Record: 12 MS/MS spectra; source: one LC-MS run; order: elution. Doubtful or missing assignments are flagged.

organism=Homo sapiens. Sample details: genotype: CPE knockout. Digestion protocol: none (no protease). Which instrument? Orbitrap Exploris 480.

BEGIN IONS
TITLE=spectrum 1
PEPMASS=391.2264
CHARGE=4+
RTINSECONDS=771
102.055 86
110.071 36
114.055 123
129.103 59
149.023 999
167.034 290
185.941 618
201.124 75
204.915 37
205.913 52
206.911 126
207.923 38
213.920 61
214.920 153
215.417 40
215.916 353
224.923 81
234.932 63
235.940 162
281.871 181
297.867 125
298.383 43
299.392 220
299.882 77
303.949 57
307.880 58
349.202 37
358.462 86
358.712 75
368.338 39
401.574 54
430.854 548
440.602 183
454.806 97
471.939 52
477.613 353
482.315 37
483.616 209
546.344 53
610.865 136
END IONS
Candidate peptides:
* [+42.0106]-AEVEQKKKRTFR (0.90)
Matched intensity: 13%; Bonds covered: 5 of 11; Protein: Small ribosomal subunit protein uS19 (RPS15, P62841)
Peak annotations: imm. E (102.055); b1 (114.055); y10(3+) (440.602); y7(2+) (482.315); y11(3+) (483.616); y8(2+) (546.344); y9(2+) (610.865)

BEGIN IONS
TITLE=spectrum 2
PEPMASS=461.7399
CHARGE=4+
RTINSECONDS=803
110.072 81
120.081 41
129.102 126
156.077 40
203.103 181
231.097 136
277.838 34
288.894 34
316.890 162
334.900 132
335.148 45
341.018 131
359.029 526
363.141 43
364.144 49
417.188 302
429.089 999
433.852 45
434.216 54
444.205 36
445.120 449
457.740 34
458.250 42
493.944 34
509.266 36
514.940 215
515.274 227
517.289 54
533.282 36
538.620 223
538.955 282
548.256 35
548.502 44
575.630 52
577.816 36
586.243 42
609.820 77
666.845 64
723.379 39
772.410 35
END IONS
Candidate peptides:
* TEAPLNPKANREKM[+15.9949]TQ (0.90)
Matched intensity: 28%; Bonds covered: 5 of 15
Peak annotations: a2 (203.103); b2 (231.097); y13(3+) (514.940); y13(3+) isotope (515.274); y14(3+) (538.620); y14(3+) isotope (538.955); y10-CH4SO(2+) (577.816); y10(2+) (609.820); y11(2+) (666.845); b7 (723.379)

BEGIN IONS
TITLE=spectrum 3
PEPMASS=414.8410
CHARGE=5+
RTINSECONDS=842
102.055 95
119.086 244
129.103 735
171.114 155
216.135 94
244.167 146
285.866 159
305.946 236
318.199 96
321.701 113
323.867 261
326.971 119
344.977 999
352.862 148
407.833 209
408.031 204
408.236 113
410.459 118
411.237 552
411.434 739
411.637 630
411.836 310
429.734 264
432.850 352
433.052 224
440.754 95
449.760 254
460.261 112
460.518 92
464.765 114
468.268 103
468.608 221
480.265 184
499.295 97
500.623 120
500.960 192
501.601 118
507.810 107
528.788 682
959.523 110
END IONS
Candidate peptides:
* SKISRKSVQPTSEERIPK (0.90)
Matched intensity: 50%; Bonds covered: 6 of 17; Protein: Septin-9 (SEPTIN9, Q9UHD8)
Peak annotations: imm. E (102.055); y1-H2O (129.103); b2 (216.135); y2 (244.167); y5(2+) (321.701); y9(3+) (352.862); precursor-H2O(5+) (411.237); precursor-NH3(5+) (411.434); precursor-NH3(5+) isotope (411.637); precursor-NH3(5+) 2nd isotope (411.836); y7(2+) (429.734); y8(2+) (480.265); b9-NH3(2+) (499.295); b9(2+) (507.810); y9(2+) (528.788); y8 (959.523)

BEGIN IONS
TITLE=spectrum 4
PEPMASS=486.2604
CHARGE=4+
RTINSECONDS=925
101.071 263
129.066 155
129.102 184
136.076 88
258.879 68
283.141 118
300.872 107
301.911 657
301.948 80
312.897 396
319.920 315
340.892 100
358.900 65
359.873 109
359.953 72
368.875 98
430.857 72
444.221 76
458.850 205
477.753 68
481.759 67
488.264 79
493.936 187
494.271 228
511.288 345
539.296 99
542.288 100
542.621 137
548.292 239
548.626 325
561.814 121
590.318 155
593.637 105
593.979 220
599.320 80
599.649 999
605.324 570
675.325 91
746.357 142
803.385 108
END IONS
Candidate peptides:
* KRPKPGGWNTGGSRYPGQ-[-0.9840] (0.90)
Matched intensity: 46%; Bonds covered: 6 of 17; Protein: Major prion protein (PRNP, P04156)
Peak annotations: imm. Q (101.071); y1-NH3 (129.066); imm. Y (136.076); y3-NH3 (283.141); precursor-H2O(4+) (481.759); b14(3+) (493.936); b14(3+) isotope (494.271); b9(2+) (511.288); b15(3+) (548.292); b15(3+) isotope (548.626); b10(2+) (561.814); b11(2+) (590.318); b17(3+) (599.649); y7-NH3 (746.357); y8-NH3 (803.385)

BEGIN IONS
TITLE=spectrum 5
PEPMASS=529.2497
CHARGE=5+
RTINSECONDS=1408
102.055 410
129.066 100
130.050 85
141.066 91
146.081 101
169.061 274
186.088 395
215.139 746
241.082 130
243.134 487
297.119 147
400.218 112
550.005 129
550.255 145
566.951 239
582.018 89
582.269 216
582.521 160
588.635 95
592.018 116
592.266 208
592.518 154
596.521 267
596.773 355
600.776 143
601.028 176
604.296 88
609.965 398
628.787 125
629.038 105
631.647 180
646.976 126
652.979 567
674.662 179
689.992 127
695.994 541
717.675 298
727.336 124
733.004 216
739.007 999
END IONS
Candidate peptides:
* LEGQEEEEDNRDSSM[+15.9949]KLSFRAR (0.90)
Matched intensity: 51%; Bonds covered: 7 of 21; Protein: Chromogranin-A (CHGA, P10645)
Peak annotations: imm. E (102.055); int(GQ) (186.088); a2 (215.139); b2 (243.134); y10(3+) (400.218); y14(3+) (566.951); y15(3+) (609.965); y16(3+) (652.979); y17(3+) (695.994); y18(3+) (739.007)

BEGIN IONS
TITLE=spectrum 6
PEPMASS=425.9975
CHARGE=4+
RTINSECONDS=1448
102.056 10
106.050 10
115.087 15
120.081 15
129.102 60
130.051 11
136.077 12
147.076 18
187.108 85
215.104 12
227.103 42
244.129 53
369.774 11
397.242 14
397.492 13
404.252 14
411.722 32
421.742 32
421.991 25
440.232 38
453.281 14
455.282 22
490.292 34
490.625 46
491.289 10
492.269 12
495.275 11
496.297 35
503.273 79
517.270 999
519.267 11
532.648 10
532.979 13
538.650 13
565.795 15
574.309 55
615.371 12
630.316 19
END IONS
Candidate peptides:
* ARAYGFRGPGPQLRR-[-0.9840] (0.90)
Matched intensity: 61%; Bonds covered: 5 of 14; Protein: Chromogranin-A (CHGA, P10645)
Peak annotations: imm. F (120.081); imm. Y (136.077); b7(2+) (411.722); precursor-NH3(4+) (421.742); precursor-NH3(4+) isotope (421.991); b8(2+) (440.232); b10(2+) (517.270); b5 (519.267); b11(2+) (565.795)

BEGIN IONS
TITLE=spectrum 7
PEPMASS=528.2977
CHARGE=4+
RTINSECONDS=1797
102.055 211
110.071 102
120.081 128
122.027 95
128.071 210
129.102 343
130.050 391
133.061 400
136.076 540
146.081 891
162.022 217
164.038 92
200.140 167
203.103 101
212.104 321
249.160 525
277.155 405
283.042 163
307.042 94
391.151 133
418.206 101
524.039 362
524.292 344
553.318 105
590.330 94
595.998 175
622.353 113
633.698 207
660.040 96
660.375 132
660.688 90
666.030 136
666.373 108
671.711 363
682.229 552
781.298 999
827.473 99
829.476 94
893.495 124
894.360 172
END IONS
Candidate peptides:
* PNIQAVRTQEKEQIKTLN (0.90)
Matched intensity: 33%; Bonds covered: 8 of 17; Protein: Keratin, type II cytoskeletal 8 (KRT8, P05787)
Peak annotations: imm. E (102.055); y1 (133.061); b2 (212.104); precursor-NH3(4+) (524.039); b5 (524.292); y14(3+) (553.318); y15(3+) (595.998); b16(3+) (622.353); y16(3+) (633.698); b17(3+) (660.040); b17(3+) isotope (660.375); y11(2+) (666.373); y17(3+) (671.711); y7-H2O (827.473); y14(2+) (829.476); y15(2+) (893.495)

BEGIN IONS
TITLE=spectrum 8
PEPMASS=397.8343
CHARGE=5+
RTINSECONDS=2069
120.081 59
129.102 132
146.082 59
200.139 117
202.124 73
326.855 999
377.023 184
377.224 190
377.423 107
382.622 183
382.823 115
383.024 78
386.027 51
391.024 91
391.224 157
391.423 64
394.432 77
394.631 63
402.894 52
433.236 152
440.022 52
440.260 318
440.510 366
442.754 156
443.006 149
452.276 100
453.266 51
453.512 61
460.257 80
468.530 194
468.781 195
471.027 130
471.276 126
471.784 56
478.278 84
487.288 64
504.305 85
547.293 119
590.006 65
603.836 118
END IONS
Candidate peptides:
* NLARVPKLDLKRQYDR (0.90)
Matched intensity: 32%; Bonds covered: 4 of 15; Protein: Secretogranin-1 (CHGB, P05060)
Peak annotations: a2 (200.139); y7(3+) (326.855); precursor-NH3(5+) (394.432); precursor-NH3(5+) isotope (394.631); y9(3+) (402.894); y6(2+) (433.236); b9(2+) (504.305); y8(2+) (547.293); y9(2+) (603.836)

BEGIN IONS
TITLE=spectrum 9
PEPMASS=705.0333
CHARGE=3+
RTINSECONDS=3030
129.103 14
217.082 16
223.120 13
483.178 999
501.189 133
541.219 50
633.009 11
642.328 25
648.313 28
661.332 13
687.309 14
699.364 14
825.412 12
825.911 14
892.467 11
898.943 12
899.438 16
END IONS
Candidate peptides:
* SEIAHRFKDLGEEHFKGL (0.60)
Peak annotations: b2 (217.082); y16(3+) (633.009); precursor-NH3(3+) (699.364); b14(2+) (825.412); b14(2+) isotope (825.911); y15(2+) (892.467); b15(2+) (898.943); y8-NH3 (899.438)

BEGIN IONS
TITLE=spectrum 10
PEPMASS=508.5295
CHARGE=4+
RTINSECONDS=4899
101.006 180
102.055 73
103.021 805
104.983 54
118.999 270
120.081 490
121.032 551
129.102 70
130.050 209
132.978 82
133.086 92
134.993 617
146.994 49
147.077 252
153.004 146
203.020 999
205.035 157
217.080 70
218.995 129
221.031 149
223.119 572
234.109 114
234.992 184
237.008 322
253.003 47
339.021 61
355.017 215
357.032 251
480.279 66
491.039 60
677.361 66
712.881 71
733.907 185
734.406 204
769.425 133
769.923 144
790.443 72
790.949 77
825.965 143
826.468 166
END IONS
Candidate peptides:
* KDLGEEHFKGLVLIAFSQ (0.90)
Matched intensity: 25%; Bonds covered: 6 of 17; Protein: Albumin (ALB, P02769)
Peak annotations: imm. E (102.055); imm. F (120.081); y1-NH3 (130.050); y1 (147.077); y2-NH3 (217.080); y2 (234.109); b12(2+) (677.361); b13(2+) (733.907); b13(2+) isotope (734.406); b14(2+) (790.443); b14(2+) isotope (790.949); b15(2+) (825.965); b15(2+) isotope (826.468)

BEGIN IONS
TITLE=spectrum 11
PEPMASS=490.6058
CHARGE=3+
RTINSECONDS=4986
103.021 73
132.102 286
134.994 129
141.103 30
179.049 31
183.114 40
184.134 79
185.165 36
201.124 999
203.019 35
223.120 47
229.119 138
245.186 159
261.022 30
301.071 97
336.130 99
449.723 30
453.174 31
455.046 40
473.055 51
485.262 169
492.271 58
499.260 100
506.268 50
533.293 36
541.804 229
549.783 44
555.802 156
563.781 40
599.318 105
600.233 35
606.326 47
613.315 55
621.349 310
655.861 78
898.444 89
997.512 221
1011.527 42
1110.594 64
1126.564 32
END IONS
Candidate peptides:
* DLGEEHFKGLVLI (0.90)
Matched intensity: 46%; Bonds covered: 4 of 12; Protein: Albumin (ALB, P02769)
Peak annotations: y1 (132.102); a2 (201.124); b2 (229.119); y2 (245.186); int(GEEH) (453.174); b10(2+) (563.781); b11(2+) (613.315); y11(2+) (621.349); b10 (1126.564)

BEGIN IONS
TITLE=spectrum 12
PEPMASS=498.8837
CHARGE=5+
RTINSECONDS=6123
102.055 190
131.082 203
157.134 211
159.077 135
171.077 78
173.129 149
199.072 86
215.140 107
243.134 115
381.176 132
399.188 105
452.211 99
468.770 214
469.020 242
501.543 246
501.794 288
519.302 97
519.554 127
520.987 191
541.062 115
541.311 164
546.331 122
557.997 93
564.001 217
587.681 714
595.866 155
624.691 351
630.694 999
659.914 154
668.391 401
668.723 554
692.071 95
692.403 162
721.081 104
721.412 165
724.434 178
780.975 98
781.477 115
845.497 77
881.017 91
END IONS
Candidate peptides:
* ESLSAIEAELEKVAHQLQALRR-[-0.9840] (0.99)
Matched intensity: 68%; Bonds covered: 11 of 21; Protein: Chromogranin-A (CHGA, P10645)
Peak annotations: a1 (102.055); int(SA-CO) (131.082); int(SA) (159.077); b2-H2O (199.072); int(IE-CO) (215.140); int(IE) (243.134); b4-H2O (399.188); y13(3+) (520.987); y9(2+) (546.331); y14(3+) (564.001); y15(3+) (587.681); y10(2+) (595.866); y16(3+) (630.694); y11(2+) (659.914); y17(3+) (668.391); y17(3+) isotope (668.723); y18(3+) (692.071); y18(3+) isotope (692.403); y19(3+) (721.081); y19(3+) isotope (721.412); y12(2+) (724.434); y13(2+) (780.975); y13(2+) isotope (781.477); y14(2+) (845.497); y15(2+) (881.017)